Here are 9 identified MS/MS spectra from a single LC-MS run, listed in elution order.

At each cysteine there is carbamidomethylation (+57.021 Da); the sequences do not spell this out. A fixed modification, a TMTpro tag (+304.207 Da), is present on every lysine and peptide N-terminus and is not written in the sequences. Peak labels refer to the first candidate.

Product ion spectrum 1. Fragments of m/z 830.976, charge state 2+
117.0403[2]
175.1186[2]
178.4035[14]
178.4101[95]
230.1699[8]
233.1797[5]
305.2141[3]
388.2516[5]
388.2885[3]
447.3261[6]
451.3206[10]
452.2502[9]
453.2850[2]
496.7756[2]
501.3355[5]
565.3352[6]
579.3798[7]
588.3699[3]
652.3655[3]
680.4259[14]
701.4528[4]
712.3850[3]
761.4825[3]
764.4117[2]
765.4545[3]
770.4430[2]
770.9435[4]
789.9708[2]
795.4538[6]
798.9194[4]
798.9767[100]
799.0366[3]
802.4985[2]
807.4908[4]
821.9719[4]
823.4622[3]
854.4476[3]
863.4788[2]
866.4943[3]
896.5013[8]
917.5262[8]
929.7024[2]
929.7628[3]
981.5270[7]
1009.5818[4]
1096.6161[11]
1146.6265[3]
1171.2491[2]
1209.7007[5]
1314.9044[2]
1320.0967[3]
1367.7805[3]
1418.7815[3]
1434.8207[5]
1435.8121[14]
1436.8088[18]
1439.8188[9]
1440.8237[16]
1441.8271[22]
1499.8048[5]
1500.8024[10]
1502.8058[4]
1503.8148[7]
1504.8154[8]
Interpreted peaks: 305.2141 = whole tag, 451.3206 = y1, 452.2502 = b1, 501.3355 = b2-CH4SO, 565.3352 = b2, 579.3798 = y2, 588.3699 = b3-CH4SO, 652.3655 = b3, 680.4259 = y3, 701.4528 = b4-CH4SO, 765.4545 = b4, 795.4538 = y4, 798.9767 = precursor-CH4SO++, 802.4985 = b5-CH4SO, 821.9719 = precursor-H2O++, 866.4943 = b5, 896.5013 = y5, 917.5262 = b6-CH4SO, 981.5270 = b6, 1009.5818 = y6, 1096.6161 = y7, 1146.6265 = b8-CH4SO, 1209.7007 = y8
Interpretation: M[Oxidation]ISLTDTQK, 99%
Share of listed intensity explained: 42%
Bond coverage: 8 of 8

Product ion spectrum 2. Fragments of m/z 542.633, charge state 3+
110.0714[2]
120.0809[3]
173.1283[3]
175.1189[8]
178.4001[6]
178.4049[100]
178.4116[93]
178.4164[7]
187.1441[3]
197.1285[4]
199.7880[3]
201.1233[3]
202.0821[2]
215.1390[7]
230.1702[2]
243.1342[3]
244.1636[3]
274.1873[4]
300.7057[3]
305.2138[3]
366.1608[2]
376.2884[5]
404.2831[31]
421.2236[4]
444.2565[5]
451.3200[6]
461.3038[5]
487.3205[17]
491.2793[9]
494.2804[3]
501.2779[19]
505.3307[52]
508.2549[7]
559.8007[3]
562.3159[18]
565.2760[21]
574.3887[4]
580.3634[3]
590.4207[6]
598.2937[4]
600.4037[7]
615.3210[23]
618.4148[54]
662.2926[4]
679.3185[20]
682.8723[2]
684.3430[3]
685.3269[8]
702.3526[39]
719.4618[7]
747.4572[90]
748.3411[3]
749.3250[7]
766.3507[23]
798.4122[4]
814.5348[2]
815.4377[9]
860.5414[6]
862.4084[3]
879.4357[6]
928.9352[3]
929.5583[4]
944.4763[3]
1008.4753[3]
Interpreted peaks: 173.1283 = int LS-CO, 175.1189 = y1, 187.1441 = int TL-CO, 197.1285 = int TL-H2O, 201.1233 = int LS, 202.0821 = int SN, 215.1390 = int TL, 243.1342 = int LE, 274.1873 = y2, 305.2138 = whole tag, 376.2884 = a1, 404.2831 = b1, 421.2236 = y3, 444.2565 = y4-CH4SO, 487.3205 = b2-H2O, 501.2779 = y5-CH4SO, 505.3307 = b2, 508.2549 = y4, 565.2760 = y5, 590.4207 = a3, 600.4037 = b3-H2O, 615.3210 = y6-CH4SO, 618.4148 = b3, 662.2926 = y6-NH3, 679.3185 = y6, 702.3526 = y7-CH4SO, 719.4618 = a4, 747.4572 = b4, 748.3411 = y7-H2O, 749.3250 = y7-NH3, 766.3507 = y7, 815.4377 = y8-CH4SO, 860.5414 = b5, 862.4084 = y8-NH3, 879.4357 = y8, 929.5583 = b6-H2O, 944.4763 = y9-CH4SO, 1008.4753 = y9
Interpretation: VTLELSNGSM[Oxidation]VR, 99%
Share of listed intensity explained: 63%
Bond coverage: 11 of 11

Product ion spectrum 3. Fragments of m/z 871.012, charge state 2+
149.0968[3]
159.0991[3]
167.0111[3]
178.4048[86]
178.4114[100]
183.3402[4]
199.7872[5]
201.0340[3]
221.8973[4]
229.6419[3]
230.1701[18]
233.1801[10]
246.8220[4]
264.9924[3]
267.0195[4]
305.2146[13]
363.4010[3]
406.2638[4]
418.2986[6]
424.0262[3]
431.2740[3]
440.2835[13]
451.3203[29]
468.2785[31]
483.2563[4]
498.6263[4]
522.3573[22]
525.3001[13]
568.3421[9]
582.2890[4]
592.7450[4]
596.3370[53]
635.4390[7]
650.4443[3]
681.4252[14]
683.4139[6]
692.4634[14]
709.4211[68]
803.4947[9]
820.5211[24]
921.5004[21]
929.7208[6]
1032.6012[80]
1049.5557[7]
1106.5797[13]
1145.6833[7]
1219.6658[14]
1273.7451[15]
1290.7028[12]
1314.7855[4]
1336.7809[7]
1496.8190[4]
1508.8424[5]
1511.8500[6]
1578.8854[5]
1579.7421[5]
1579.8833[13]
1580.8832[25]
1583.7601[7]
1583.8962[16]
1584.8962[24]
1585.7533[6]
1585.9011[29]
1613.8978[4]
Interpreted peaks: 305.2146 = whole tag, 440.2835 = a1, 451.3203 = y1, 468.2785 = b1, 522.3573 = y2, 525.3001 = b2, 568.3421 = a3, 582.2890 = int PDQGIA, 596.3370 = b3, 635.4390 = y3, 681.4252 = a4, 692.4634 = y4, 709.4211 = b4, 803.4947 = y5-NH3, 820.5211 = y5, 921.5004 = b6, 1032.6012 = y7, 1049.5557 = b7, 1106.5797 = b8, 1145.6833 = y8, 1219.6658 = b9, 1273.7451 = y10, 1290.7028 = b10
Interpretation: YGALPDQGIAK, 99%
Share of listed intensity explained: 52%
Bond coverage: 9 of 10

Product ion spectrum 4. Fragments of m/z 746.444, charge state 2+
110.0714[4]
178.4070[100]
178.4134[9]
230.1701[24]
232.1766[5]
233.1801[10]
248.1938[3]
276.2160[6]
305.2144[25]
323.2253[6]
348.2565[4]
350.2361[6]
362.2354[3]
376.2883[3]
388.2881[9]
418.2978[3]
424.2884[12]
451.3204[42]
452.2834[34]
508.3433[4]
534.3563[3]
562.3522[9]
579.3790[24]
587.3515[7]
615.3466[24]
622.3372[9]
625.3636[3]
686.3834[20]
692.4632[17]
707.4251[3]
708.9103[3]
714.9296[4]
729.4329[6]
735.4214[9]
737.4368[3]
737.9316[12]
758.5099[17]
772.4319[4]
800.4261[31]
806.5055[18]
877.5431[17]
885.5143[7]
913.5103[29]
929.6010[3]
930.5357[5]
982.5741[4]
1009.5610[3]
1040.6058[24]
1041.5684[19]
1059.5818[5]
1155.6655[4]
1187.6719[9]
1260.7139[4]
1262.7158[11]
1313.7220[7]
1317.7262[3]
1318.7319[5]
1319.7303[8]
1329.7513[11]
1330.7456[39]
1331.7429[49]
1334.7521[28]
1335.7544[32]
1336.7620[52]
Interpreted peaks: 305.2144 = whole tag, 424.2884 = a1, 451.3204 = y1, 452.2834 = b1, 562.3522 = y2-NH3, 579.3790 = y2, 587.3515 = a2, 615.3466 = b2, 686.3834 = b3, 692.4632 = y3, 737.4368 = precursor-H2O++, 737.9316 = precursor-NH3++, 772.4319 = a4, 800.4261 = b4, 806.5055 = y4, 877.5431 = y5, 885.5143 = a5, 913.5103 = b5, 1040.6058 = y6, 1041.5684 = b6
Interpretation: FYANLQK, 99%
Share of listed intensity explained: 41%
Bond coverage: 6 of 6

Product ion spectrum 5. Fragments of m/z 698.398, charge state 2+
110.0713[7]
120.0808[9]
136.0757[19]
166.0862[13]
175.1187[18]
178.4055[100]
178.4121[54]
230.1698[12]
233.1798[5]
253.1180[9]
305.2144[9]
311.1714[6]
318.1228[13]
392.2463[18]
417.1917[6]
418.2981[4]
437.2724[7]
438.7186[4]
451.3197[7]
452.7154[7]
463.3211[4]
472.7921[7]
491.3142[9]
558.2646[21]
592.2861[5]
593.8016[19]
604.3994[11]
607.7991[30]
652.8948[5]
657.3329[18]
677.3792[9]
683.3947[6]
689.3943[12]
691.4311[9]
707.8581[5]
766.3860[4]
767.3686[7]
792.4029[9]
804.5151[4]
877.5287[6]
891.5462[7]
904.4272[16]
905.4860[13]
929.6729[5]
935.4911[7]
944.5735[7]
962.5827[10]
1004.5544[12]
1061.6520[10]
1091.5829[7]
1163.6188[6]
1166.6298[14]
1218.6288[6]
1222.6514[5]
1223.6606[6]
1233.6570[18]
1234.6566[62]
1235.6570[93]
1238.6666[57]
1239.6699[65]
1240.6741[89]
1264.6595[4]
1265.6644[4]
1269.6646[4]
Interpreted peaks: 175.1187 = y1, 305.2144 = whole tag, 318.1228 = y2-NH3, 392.2463 = b1, 417.1917 = y3-NH3, 463.3211 = a2, 491.3142 = b2, 592.2861 = y5, 604.3994 = b3, 689.3943 = precursor-H2O++, 691.4311 = b4, 792.4029 = y7, 804.5151 = b5, 891.5462 = b6, 905.4860 = y8, 944.5735 = b7-H2O, 962.5827 = b7, 1004.5544 = y9, 1061.6520 = b8
Interpretation: SVLSLSAVCR, 99%
Share of listed intensity explained: 18%
Bond coverage: 9 of 9

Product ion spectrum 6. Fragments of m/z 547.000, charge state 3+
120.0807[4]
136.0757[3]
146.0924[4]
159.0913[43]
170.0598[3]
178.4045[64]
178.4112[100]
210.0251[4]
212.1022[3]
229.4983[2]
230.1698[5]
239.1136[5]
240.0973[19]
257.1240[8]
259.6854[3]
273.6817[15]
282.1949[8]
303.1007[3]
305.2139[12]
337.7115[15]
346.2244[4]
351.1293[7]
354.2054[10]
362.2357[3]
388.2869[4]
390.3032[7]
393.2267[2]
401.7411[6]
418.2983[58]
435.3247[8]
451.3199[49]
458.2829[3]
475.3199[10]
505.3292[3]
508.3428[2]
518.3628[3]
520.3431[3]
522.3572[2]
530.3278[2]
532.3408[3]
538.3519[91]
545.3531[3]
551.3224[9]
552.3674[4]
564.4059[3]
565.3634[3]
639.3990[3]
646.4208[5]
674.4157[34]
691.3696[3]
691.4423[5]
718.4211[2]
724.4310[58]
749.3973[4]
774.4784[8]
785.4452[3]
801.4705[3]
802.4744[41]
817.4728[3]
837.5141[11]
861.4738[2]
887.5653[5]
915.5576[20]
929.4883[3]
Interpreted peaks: 159.0913 = immonium W, 257.1240 = int QQ, 305.2139 = whole tag, 354.2054 = y3-NH3++, 390.3032 = a1, 418.2983 = b1, 451.3199 = y1, 518.3628 = a2, 520.3431 = y2-H2O, 538.3519 = y2, 646.4208 = a3, 674.4157 = b3, 724.4310 = y3, 774.4784 = a4, 785.4452 = b4-NH3, 802.4744 = b4, 837.5141 = y4, 887.5653 = a5, 915.5576 = b5
Interpretation: LQQQLWSK, 99%
Share of listed intensity explained: 56%
Bond coverage: 6 of 7

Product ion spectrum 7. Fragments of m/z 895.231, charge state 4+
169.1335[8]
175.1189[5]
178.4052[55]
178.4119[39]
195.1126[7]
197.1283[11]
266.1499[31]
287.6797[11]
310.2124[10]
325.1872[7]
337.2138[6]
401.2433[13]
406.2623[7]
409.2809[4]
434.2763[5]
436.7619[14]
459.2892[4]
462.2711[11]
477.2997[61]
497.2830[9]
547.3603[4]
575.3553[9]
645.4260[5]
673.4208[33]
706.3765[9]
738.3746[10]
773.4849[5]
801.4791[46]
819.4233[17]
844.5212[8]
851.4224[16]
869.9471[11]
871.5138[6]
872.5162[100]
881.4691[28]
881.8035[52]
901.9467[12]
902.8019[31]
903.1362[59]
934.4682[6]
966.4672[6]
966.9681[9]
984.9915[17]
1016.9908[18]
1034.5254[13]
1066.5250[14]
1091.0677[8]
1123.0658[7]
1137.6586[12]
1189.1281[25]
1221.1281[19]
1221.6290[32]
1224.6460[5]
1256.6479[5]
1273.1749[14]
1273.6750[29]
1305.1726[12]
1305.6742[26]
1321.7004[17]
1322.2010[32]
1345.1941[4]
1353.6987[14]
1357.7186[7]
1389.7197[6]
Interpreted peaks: 169.1335 = int PV-CO, 175.1189 = y1, 195.1126 = int PP, 197.1283 = int PV, 266.1499 = int APP, 310.2124 = int PVI, 325.1872 = int PVQ, 406.2623 = b1, 409.2809 = int PVIV, 459.2892 = b2-H2O, 462.2711 = int PPAPV, 477.2997 = b2, 497.2830 = y5, 575.3553 = int PPAPVI, 645.4260 = a4, 673.4208 = b4, 706.3765 = y14-CH4SO++, 738.3746 = y14++, 773.4849 = a5, 801.4791 = b5, 819.4233 = y16-CH4SO++, 844.5212 = a6, 851.4224 = y16++, 869.9471 = y17-CH4SO++, 872.5162 = b6, 901.9467 = y17++, 902.8019 = y26+++, 903.1362 = y26+++ iso1, 934.4682 = y18-CH4SO++, 966.4672 = y18++, 966.9681 = y18++ iso1, 984.9915 = y19-CH4SO++, 1016.9908 = y19++, 1034.5254 = y20-CH4SO++, 1066.5250 = y20++, 1091.0677 = y21-CH4SO++, 1123.0658 = y21++, 1137.6586 = b9, 1189.1281 = y23-CH4SO++, 1221.1281 = y23++, 1221.6290 = y23++ iso1, 1224.6460 = y24-CH4SO++, 1256.6479 = y24++, 1273.1749 = y25-CH4SO++, 1273.6750 = y25-CH4SO++ iso1, 1305.1726 = y25++, 1305.6742 = y25++ iso1, 1321.7004 = y26-CH4SO++, 1322.2010 = y26-CH4SO++ iso1, 1345.1941 = y26-NH3++, 1353.6987 = y26++
Interpretation: TAPVQAPPAPVIVTETPEPAM[Oxidation]TSGVYRPPGAR, 99%
Share of listed intensity explained: 78%
Bond coverage: 17 of 31

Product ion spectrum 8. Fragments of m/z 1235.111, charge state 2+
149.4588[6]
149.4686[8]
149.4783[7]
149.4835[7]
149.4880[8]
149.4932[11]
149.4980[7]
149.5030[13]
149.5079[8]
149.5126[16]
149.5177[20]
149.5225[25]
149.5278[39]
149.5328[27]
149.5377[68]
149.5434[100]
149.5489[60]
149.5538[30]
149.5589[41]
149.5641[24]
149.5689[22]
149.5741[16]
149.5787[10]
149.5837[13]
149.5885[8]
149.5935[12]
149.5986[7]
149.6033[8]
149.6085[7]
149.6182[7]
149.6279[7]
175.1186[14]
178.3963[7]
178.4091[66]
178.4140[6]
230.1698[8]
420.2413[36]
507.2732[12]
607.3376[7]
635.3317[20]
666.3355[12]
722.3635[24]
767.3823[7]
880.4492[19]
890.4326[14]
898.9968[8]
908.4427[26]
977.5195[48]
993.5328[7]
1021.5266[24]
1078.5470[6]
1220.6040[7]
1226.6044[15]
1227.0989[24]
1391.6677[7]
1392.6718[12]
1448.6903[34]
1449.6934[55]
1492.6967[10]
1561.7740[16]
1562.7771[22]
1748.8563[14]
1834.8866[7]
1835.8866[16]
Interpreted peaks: 175.1186 = y1, 420.2413 = b1, 507.2732 = b2, 607.3376 = a3, 635.3317 = b3, 666.3355 = y5, 722.3635 = b4, 767.3823 = y6, 880.4492 = a5, 890.4326 = b5-H2O, 908.4427 = b5, 977.5195 = y8, 993.5328 = a6, 1021.5266 = b6, 1078.5470 = b7, 1220.6040 = y10, 1226.6044 = precursor-NH3++, 1227.0989 = precursor-NH3++ iso1, 1391.6677 = y12, 1448.6903 = y13, 1449.6934 = y13 iso1, 1492.6967 = b11, 1561.7740 = y14, 1562.7771 = y14 iso1, 1834.8866 = y16
Interpretation: DSQSWIGGNNEPLTGFTWR, 99%
Share of listed intensity explained: 38%
Bond coverage: 12 of 18

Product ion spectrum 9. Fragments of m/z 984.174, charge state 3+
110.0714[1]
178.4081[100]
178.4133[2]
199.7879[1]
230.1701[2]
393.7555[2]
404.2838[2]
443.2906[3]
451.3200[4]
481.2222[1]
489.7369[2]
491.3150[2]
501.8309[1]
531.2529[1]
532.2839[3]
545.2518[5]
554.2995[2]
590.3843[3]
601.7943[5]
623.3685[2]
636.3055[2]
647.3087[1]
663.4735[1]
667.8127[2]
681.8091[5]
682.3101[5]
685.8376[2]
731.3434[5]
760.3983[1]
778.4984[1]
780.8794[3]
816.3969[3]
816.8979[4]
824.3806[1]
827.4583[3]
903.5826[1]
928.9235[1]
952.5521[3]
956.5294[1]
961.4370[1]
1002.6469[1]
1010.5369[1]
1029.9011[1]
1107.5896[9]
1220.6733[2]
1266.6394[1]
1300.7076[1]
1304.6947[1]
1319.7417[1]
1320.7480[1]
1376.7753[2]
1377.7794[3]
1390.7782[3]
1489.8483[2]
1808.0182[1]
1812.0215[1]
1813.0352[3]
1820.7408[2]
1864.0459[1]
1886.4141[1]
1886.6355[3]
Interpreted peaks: 110.0714 = immonium H, 481.2222 = b5++, 532.2839 = y6, 545.2518 = b6++, 554.2995 = y11++, 601.7943 = b7++, 647.3087 = y7, 681.8091 = b8++, 682.3101 = b8++ iso1, 731.3434 = b9++, 760.3983 = y8, 780.8794 = b10++, 816.3969 = b11++, 816.8979 = b11++ iso1, 824.3806 = b4, 961.4370 = b5, 1010.5369 = y10, 1107.5896 = y11, 1220.6733 = y12, 1319.7417 = y13, 1320.7480 = y13 iso1, 1390.7782 = y14, 1489.8483 = y15
Interpretation: TCEEHQLCVVAVLPHILDTGAAGR, 99%
Share of listed intensity explained: 28%
Bond coverage: 14 of 23

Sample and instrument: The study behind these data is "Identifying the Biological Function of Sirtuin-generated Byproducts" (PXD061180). Biological source: Homo sapiens. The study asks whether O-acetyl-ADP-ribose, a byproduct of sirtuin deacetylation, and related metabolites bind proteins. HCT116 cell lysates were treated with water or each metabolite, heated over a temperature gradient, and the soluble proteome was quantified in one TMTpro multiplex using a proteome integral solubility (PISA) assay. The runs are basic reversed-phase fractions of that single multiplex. Conditions of this sample: strain: HCT116; material: cell lysate; extract: soluble fraction after 48-58 °C heat gradient; multiplexed treatments: water control, O-acetyl-ADP-ribose, ADP-ribose, nicotinamide, NAD, AMP (1 mM each). Cleaved with trypsin. Tandem mass spectra were obtained on Orbitrap Fusion Lumos by means of HCD fragmentation.